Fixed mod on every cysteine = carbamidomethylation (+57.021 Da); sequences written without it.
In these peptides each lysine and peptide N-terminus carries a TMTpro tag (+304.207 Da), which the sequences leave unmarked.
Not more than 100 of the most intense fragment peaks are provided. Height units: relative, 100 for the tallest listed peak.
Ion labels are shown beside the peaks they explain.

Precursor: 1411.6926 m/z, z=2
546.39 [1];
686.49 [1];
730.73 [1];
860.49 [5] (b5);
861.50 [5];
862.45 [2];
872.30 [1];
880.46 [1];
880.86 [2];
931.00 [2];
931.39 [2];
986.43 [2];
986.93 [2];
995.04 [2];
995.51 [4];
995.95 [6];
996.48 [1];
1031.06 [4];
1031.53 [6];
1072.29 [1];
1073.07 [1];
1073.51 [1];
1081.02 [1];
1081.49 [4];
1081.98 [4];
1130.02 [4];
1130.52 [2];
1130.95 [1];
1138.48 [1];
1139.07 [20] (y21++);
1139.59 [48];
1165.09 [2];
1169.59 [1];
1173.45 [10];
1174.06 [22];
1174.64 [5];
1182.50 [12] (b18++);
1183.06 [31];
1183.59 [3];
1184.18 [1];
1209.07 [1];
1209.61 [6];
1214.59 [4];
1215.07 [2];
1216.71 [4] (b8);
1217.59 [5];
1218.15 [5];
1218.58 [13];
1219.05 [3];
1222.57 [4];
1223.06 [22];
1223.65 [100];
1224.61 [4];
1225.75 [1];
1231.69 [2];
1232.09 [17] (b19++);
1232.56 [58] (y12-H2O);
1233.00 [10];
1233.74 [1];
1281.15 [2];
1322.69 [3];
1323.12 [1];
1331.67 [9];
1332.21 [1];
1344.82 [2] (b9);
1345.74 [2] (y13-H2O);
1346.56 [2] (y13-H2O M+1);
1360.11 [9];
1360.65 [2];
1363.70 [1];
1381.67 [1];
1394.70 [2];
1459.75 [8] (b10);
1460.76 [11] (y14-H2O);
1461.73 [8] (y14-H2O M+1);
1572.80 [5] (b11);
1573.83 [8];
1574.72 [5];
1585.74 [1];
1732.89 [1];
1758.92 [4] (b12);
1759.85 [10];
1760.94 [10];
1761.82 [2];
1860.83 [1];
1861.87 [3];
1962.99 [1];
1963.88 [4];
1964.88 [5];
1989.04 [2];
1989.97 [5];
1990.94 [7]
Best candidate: QIQADRAEQDLWTEATDSVPTGS - 0.99
Elemental formula: C113[13C]7H189N31[15N]2O45
Calculated monoisotopic mass: 2821.3691 Da
Share of listed intensity explained: 25%
Backbone bonds with an ion: 9 of 22
Residues the ladder does not order: Q1-I2, Q3-D5, R6-E8, T13-S18, P20-S23

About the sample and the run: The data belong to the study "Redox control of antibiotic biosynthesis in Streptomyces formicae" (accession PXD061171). The sample analysed here came from Streptomyces formicae. The sample: material: whole-cell biomass; medium: SFM agar; time: 5 days growth. Protease used: trypsin. For these measurements the instrument was Orbitrap Eclipse and fragmentation was done by CID. Fragment masses are of low resolution, good to about 0.5 m/z.